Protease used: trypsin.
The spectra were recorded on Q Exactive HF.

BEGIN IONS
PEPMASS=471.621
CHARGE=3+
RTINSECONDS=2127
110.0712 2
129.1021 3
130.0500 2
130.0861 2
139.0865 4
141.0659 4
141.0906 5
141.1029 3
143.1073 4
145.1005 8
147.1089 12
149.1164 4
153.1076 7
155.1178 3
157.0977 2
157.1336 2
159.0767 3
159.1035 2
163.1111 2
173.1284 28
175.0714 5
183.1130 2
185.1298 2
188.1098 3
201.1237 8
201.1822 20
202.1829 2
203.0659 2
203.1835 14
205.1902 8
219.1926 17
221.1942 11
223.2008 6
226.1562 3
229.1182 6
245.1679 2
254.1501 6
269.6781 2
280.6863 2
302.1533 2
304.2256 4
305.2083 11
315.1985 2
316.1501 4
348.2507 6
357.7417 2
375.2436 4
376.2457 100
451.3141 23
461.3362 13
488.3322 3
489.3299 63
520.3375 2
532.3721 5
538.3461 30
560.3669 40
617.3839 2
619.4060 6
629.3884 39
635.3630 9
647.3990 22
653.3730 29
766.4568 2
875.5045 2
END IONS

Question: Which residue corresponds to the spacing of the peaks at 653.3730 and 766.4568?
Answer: A difference of 113.0838 is observed; it matches leucine or isoleucine (L/I), residue mass 113.0841.

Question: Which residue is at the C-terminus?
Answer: K = lysine.

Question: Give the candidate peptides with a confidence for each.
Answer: [+304.2054]-ALASIDSK[+304.2054]
Conf.: very high
Also possible: none found

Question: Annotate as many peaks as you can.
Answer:
141.0659  int AS-18
159.0767  int AS
173.1284  int SI-28
175.0714  int DS-28
183.1130  int SI-18
201.1237  int SI
203.0659  int DS
229.1182  int ID
269.6781  y2(2+)
305.2083  cleaved tag
316.1501  int SID
348.2507  a1
376.2457  b1
451.3141  y1
461.3362  a2
489.3299  b2
520.3375  y2-18
532.3721  a3
538.3461  y2
560.3669  b3
619.4060  a4
629.3884  b4-18
635.3630  y3-18
647.3990  b4
653.3730  y3
766.4568  y4
875.5045  b6

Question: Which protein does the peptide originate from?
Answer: Vinculin (VCL, A0A452DLF4), residues 269 to 276; the same sequence is also encoded elsewhere (other genes: 4).

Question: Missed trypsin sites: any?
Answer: None were missed.

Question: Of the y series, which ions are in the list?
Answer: y1, y2, y3 and y4.

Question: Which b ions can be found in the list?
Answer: b1, b2, b3, b4 and b6.